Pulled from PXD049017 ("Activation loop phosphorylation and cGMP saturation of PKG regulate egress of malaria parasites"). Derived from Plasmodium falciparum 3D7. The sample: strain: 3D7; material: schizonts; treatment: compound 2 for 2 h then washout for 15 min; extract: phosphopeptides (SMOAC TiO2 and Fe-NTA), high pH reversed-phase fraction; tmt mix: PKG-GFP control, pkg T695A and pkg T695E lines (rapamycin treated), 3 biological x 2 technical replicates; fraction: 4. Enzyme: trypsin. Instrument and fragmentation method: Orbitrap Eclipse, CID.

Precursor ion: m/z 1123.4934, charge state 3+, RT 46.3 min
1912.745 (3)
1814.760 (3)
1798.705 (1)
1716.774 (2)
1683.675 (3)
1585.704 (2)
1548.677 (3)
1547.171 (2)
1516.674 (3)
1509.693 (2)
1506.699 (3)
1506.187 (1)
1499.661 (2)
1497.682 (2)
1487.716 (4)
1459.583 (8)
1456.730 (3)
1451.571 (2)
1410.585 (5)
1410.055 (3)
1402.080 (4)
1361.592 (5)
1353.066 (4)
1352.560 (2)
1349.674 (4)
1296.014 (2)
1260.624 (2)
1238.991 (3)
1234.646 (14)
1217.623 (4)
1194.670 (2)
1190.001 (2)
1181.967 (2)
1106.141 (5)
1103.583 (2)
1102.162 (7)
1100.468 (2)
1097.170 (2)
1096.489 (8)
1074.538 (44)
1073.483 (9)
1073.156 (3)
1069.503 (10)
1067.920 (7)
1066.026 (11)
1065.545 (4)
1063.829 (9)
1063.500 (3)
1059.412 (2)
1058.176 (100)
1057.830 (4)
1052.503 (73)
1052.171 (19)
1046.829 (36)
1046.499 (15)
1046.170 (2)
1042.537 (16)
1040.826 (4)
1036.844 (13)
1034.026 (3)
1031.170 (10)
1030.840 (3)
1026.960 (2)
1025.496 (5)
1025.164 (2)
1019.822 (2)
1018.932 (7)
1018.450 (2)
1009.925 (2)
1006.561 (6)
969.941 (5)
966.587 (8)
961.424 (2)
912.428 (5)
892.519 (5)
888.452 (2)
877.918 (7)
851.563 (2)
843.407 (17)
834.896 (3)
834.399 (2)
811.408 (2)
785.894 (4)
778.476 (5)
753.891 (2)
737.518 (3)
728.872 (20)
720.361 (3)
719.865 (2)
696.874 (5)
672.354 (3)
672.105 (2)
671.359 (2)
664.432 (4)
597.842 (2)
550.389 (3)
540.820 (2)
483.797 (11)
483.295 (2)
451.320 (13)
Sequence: [+304.2071]-K[+304.2071]NDNNM[+15.9949]DNDS[+79.9663]S[+79.9663]DNNNNNNVK[+304.2071] (0.99)
Modifications: a TMTpro tag on the N-terminus, a TMTpro tag on K1, oxidation on M6, phosphorylation on S10, phosphorylation on S11 and a TMTpro tag on K20 | Formula: C108[13C]21H211N35[15N]6O57P2S | Bond coverage: 18 of 19 | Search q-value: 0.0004 | From protein: Phosphoinositide phospholipase C (PF3D7_1013500, Q8IJR0) | Protein positions: 912-931 | Species: Plasmodium falciparum | Precursor neutral mass: 3367.458 Da
Fragment ions: y1 at 451.320; y2 at 550.389; y3 at 664.432; y4 at 778.476; y5 at 892.519; y6 at 1006.561; y8 at 1234.646; y9 at 1349.674; y10 at 1516.674; y11 at 1683.675; y12 at 1798.705; y13 at 1912.745; b1 at 737.518; b2 at 851.563; b3 at 966.587; b3++ at 483.797; b4++ at 540.820; b5 at 1194.670; b5++ at 597.842; b6++ at 671.359; b7 at 1456.730; b7++ at 728.872; b8++ at 785.894; b9++ at 843.407; b12++ at 1067.920; b14++ at 1181.967; b15++ at 1238.991; b16++ at 1296.014; b18++ at 1410.055; b19++ at 1459.583; y7-NH3 at 1103.583; y8-NH3 at 1217.623; y11-H3PO4 at 1585.704; y13-H3PO4 at 1814.760; b7-H2O++ at 719.865; b7-NH3++ at 720.361; b9-H2O++ at 834.399; b9-NH3++ at 834.896; b10-H3PO4++ at 877.918; b11-H3PO4++ at 961.424; b12-H3PO4++ at 1018.932; b12-NH3++ at 1059.412; b15-H3PO4++ at 1190.001; b19-H3PO4++ at 1410.585; precursor-CH4SO+++ at 1102.162